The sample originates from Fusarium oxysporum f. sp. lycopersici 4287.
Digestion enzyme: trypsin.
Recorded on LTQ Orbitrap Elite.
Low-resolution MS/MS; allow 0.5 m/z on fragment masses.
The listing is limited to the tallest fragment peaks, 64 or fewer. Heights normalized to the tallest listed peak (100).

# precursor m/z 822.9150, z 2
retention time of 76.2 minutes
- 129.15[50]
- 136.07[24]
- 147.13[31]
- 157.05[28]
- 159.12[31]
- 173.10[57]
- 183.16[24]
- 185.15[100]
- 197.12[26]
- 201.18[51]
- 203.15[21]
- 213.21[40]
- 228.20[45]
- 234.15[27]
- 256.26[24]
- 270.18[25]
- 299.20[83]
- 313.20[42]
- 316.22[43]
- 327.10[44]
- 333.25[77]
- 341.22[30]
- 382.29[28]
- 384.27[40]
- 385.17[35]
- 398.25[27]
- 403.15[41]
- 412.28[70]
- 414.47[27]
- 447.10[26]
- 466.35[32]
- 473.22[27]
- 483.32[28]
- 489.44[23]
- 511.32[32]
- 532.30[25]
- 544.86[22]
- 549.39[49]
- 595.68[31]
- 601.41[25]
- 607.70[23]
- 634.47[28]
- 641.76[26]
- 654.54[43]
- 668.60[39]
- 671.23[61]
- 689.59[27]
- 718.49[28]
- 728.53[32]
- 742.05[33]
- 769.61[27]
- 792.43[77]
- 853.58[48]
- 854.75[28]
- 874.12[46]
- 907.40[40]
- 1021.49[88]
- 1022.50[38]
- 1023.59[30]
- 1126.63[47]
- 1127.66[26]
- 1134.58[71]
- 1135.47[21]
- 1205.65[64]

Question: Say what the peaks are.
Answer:
ion	m/z
y1 +K	147.13
y2 +W	333.25
y4 +TD	549.39
y7 +GGE	792.43
y8 +D	907.40
y9 +N	1021.49
y10 +L	1134.58
y11 +A	1205.65
b2 +VL	213.21
b3 +G	270.18
b9	853.58
y1-H2O	129.15
y4-NH3	532.30
a2	185.15
a6	483.32
b6 or y9(2+)	511.32
imm W	159.12
b9 M+1	854.75
y9 M+1	1022.50
y10 M+1	1135.47

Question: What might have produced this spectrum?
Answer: {"VLGGLALNDGGETDWK": "99%"}

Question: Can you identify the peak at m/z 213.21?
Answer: The ion b2 gives the peak at m/z 213.21; it corresponds to the first 2 residues (VL), charge 1+.